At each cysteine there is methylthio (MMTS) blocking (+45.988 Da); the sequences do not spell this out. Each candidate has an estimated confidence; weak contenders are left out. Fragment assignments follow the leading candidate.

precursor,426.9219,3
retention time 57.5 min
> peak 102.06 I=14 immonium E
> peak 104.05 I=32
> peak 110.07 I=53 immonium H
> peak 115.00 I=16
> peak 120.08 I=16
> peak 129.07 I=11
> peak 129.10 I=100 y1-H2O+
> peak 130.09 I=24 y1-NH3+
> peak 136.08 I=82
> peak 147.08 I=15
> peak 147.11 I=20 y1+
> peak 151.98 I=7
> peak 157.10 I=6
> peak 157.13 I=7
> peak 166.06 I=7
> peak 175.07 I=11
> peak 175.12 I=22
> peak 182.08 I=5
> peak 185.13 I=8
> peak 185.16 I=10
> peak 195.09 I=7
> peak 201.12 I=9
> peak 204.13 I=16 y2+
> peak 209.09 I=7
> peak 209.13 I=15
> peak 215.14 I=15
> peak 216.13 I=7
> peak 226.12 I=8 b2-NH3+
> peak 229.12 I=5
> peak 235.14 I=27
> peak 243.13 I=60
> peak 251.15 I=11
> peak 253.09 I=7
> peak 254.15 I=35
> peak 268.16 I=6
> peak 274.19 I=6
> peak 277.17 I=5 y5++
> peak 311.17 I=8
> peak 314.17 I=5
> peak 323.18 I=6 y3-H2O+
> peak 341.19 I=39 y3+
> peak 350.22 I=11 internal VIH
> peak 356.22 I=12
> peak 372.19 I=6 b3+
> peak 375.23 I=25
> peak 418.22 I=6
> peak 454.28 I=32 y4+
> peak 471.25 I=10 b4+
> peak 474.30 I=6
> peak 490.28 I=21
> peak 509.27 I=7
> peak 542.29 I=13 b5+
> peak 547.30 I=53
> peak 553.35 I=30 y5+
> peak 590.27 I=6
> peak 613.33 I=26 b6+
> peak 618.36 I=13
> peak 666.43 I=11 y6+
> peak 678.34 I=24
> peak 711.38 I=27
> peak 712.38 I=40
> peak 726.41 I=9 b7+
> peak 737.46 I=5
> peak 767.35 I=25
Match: NKEVAALVIHGK (prob. 99%)
Chemical formula: C57H99N17O16
Bond coverage: 9 of 11
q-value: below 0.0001
From protein: 3-hydroxy-3-methylglutaryl-coenzyme A reductase 1 (HMG1, P12683)
Precursor neutral mass: 1277.744 Da

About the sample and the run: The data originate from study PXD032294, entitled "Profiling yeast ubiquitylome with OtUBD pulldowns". Sample origin: Saccharomyces cerevisiae. Sample conditions: material: whole cell lysate, affinity pulldown eluate; medium: YPD; time: mid-exponential phase. Proteins were cut into peptides with trypsin. Measurements were performed with Q Exactive as the instrument.